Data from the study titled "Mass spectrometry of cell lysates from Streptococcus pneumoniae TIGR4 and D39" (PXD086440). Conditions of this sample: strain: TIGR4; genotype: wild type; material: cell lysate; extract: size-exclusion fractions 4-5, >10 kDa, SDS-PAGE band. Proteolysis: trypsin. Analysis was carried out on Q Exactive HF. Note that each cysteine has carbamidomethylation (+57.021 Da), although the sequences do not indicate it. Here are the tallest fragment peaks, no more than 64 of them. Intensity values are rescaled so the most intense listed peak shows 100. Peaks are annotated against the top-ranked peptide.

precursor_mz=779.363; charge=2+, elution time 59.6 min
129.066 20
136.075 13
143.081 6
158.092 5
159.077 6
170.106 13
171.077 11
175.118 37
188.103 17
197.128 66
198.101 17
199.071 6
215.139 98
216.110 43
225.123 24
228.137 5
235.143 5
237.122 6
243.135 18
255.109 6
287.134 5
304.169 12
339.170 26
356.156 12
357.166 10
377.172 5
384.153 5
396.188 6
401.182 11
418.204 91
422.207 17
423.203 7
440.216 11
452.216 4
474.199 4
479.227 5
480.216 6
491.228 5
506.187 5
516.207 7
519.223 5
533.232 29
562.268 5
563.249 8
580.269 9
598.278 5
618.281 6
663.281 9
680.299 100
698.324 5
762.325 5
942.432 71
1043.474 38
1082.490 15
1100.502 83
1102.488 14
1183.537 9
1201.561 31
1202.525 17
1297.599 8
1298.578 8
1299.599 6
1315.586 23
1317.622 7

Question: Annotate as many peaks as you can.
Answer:
175.118 → y1 +R
418.204 → y3 +NE
533.232 → y4 +D
680.299 → y5 +F
942.432 → y7 +YV
1043.474 → y8 +T
1100.502 → y9 +G
1201.561 → y10 +T
1315.586 → y11 +N
243.135 → b2 +EI
158.092 → y1-NH3
287.134 → y2-NH3
401.182 → y3-NH3
516.207 → y4-NH3
663.281 → y5-NH3
1082.490 → y9-H2O
1183.537 → y10-H2O
1297.599 → y11-H2O
1298.578 → y11-NH3
225.123 → b2-H2O
339.170 → b3-H2O
440.216 → b4-H2O
598.278 → b6-H2O
762.325 → b7-NH3
215.139 → a2
159.077 → internal TG
506.187 → internal FDNE
136.075 → immonium Y

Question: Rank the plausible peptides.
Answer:
1. EINTGTYVFDNER - near certain, 99%